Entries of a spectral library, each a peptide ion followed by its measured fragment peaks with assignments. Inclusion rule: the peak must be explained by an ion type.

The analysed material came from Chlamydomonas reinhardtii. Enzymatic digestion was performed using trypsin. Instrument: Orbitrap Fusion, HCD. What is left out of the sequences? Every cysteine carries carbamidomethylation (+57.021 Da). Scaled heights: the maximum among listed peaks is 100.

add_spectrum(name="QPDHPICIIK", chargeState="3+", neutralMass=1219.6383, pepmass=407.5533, ions=[
    (110.07, 33, "imm H"),
    (129.10, 100, "y1-18"),
    (130.09, 57, "y1-17"),
    (133.04, 23, "imm C(cam)"),
    (147.11, 57, "y1"),
    (208.11, 13, "b2-18"),
    (209.09, 20, "b2-17"),
    (230.60, 12, "b4-18(2+)"),
    (260.20, 47, "y2"),
    (323.13, 36, "b3-18"),
    (335.67, 19, "b6-18(2+)"),
    (350.15, 11, "internal-PDH"),
    (364.87, 15, "y9(3+)"),
    (371.17, 53, "internal-PIC"),
    (372.23, 51, "y6(2+)"),
    (373.28, 16, "y3"),
    (387.21, 14, "internal-ICI"),
    (401.55, 62, "prec-18(3+)"),
    (415.68, 80, "b7-18(2+)"),
    (460.19, 65, "b4-18"),
    (461.18, 38, "b4-17"),
    (484.26, 22, "internal-PICI"),
    (533.31, 60, "y4"),
    (558.23, 11, "b5-17"),
    (646.40, 18, "y5"),
    (670.33, 17, "b6-18"),
    (671.32, 22, "b6-17"),
    (743.45, 43, "y6"),
    (830.36, 15, "b7-18"),
    (831.35, 14, "b7-17")
])
Estimated confidence: 0.99

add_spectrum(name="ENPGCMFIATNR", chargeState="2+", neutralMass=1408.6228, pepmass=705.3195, ions=[
    (175.12, 3, "y1"),
    (216.10, 3, "a2"),
    (218.06, 4, "internal-GC"),
    (226.08, 12, "b2-18"),
    (244.09, 12, "b2"),
    (289.16, 4, "y2"),
    (292.08, 3, "internal-CM"),
    (315.11, 21, "internal-PGC"),
    (380.16, 4, "b4-18"),
    (390.21, 10, "y3"),
    (446.15, 7, "internal-PGCM"),
    (461.25, 27, "y4"),
    (574.33, 27, "y5"),
    (583.78, 100, "y10(2+)"),
    (593.22, 8, "internal-PGCMF"),
    (696.80, 3, "prec-17(2+)"),
    (721.40, 40, "y6"),
    (852.44, 25, "y7"),
    (949.39, 3, "b8"),
    (1012.47, 20, "y8"),
    (1069.49, 23, "y9"),
    (1166.54, 24, "y10")
])
Estimated confidence: 0.99

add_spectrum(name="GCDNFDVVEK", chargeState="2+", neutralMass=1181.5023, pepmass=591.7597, ions=[
    (147.11, 48, "y1"),
    (190.06, 19, "a2"),
    (218.06, 40, "b2"),
    (258.14, 39, "y2-18"),
    (276.16, 52, "y2"),
    (333.09, 16, "b3"),
    (375.22, 61, "y3"),
    (474.29, 25, "y4"),
    (492.17, 13, "internal-DNFD"),
    (589.32, 40, "y5"),
    (736.39, 53, "y6"),
    (850.43, 24, "y7"),
    (965.46, 100, "y8")
])
Estimated confidence: 0.99

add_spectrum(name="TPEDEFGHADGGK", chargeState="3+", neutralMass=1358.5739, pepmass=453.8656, ions=[
    (110.07, 17, "imm H"),
    (120.08, 14, "imm F"),
    (129.10, 53, "y1-18"),
    (130.09, 16, "y1-17"),
    (147.11, 26, "y1"),
    (171.11, 21, "a2"),
    (199.11, 27, "b2"),
    (261.16, 33, "y3"),
    (292.64, 12, "y6(2+)"),
    (342.13, 11, "internal-PED"),
    (376.18, 9, "y4"),
    (394.69, 16, "y8(2+)"),
    (420.18, 100, "y12(3+)"),
    (447.22, 30, "y5"),
    (516.72, 27, "y10(2+)"),
    (572.24, 22, "y11-18(2+)"),
    (581.24, 20, "y11(2+)"),
    (584.28, 13, "y6"),
    (629.77, 20, "y12(2+)"),
    (641.30, 20, "y7"),
    (788.37, 14, "y8")
])
Estimated confidence: 0.99

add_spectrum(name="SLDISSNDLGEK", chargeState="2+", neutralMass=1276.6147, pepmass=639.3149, ions=[
    (147.11, 10, "y1"),
    (173.13, 100, "a2"),
    (201.12, 65, "b2"),
    (258.14, 9, "y2-18"),
    (316.15, 80, "b3"),
    (333.18, 17, "y3"),
    (404.14, 10, "internal-SSND"),
    (446.26, 20, "y4"),
    (675.33, 9, "y6"),
    (762.36, 28, "y7"),
    (849.40, 89, "y8"),
    (962.48, 17, "y9"),
    (1077.50, 84, "y10")
])
Estimated confidence: 0.99

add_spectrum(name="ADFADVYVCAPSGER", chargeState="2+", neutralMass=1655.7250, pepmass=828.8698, ions=[
    (120.08, 14, "imm F"),
    (187.07, 13, "b2"),
    (334.14, 23, "b3"),
    (502.19, 13, "b5-18"),
    (520.20, 29, "b5"),
    (545.27, 24, "y5"),
    (616.30, 20, "y6"),
    (619.27, 21, "b6"),
    (776.34, 65, "y7"),
    (875.41, 51, "y8"),
    (1038.47, 100, "y9"),
    (1137.54, 22, "y10"),
    (1252.56, 15, "y11")
])
Estimated confidence: 0.99